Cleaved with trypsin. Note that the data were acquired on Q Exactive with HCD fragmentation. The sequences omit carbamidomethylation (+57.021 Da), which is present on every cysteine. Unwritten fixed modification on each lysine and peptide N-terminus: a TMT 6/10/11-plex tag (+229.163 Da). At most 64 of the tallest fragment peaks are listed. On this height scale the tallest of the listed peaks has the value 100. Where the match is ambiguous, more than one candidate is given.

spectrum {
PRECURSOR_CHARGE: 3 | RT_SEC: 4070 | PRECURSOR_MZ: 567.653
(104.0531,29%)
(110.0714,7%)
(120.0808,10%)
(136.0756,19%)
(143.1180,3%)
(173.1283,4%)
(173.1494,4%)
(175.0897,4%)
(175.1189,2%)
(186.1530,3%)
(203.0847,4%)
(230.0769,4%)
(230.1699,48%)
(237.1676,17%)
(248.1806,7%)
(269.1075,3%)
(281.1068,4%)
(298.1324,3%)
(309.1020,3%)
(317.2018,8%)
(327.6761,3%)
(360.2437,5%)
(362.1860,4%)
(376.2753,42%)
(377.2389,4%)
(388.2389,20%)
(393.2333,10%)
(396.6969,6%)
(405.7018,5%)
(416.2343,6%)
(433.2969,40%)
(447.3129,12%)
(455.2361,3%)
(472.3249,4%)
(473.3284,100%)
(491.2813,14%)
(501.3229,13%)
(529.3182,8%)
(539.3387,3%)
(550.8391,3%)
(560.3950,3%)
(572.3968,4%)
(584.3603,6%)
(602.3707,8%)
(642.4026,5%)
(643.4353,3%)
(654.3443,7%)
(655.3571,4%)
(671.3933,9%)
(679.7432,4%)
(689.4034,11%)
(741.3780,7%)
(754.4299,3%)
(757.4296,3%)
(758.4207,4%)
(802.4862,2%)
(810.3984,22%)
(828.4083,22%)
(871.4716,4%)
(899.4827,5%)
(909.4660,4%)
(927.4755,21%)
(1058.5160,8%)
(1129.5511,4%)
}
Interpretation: FNYSSVMAVPK
ID confidence: confident, 99%
Modifications: only the fixed ones
Molecular formula: C73[13C]8H127N15[15N]2O20S
Theoretical neutral mass: 1699.9373 Da
Intensity explained: 60%
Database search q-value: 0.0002
Assigned peaks:
ion	m/z
immonium M	104.05
immonium F	120.08
immonium Y	136.08
int. MA-CO	175.09
int. MA	203.08
tag ion	230.17
y2 2+	237.17
y1	376.28
b1	377.24
y2	473.33
b2	491.28
y3	572.40
y4	643.44
b3	654.34
b4	741.38
b5-H2O	810.40
b5	828.41
a6	899.48
b6-H2O	909.47
b6	927.48
b7	1058.52
b8	1129.55